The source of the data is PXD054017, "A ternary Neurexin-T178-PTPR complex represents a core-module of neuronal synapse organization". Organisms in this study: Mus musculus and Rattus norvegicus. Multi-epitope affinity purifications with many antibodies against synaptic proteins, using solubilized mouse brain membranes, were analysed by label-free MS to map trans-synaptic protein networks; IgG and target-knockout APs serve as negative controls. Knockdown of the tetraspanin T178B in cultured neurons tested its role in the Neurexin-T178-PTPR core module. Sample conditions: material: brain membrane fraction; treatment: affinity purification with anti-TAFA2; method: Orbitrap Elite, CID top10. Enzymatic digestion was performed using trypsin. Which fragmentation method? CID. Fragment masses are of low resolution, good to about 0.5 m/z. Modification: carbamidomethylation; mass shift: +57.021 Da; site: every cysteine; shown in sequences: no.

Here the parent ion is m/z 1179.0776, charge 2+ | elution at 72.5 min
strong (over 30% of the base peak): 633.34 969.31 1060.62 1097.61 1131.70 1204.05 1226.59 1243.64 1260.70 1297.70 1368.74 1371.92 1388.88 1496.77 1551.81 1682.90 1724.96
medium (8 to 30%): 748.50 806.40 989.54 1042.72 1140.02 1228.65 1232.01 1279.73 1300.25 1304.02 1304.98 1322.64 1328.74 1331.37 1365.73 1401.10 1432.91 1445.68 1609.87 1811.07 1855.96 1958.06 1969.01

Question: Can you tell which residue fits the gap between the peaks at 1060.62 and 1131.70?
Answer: Gap 71.08: alanine (A), residue mass 71.04.

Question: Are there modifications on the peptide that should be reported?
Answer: No, there is none to report.

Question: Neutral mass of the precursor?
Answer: Applying (m/z − 1.00728) × 2 yields 2356.141 Da.

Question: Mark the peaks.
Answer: y5 633.34; y6 +D 748.50; y8 +QL 989.54; y9 +A 1060.62; y10 +A 1131.70; y11 +E 1260.70; y12 +Q 1388.88; y13 +Y 1551.81; y14 +M 1682.90; y15 +Q 1811.07; y16 +F 1958.06; b7 806.40; b9 +YQ 1097.61; b10 +E 1226.59; b11 +A 1297.70; b12 +A 1368.74; b13 +Q 1496.77; b14 +L 1609.87; b15 +D 1724.96; b16 +M 1855.96; b17 +L 1969.01; y9-H2O 1042.72; b11-H2O 1279.73

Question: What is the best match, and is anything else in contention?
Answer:
* KAEAFQMYQEAAQLDMLLEK, probability 0.99

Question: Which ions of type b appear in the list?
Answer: b7, b9, b10, b11, b12, b13, b14, b15, b16 and b17.

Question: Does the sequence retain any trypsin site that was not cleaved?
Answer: 1 in total, after K1.

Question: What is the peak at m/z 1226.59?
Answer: At m/z 1226.59: b10, corresponding to the first 10 residues (KAEAFQMYQE), charge 1+.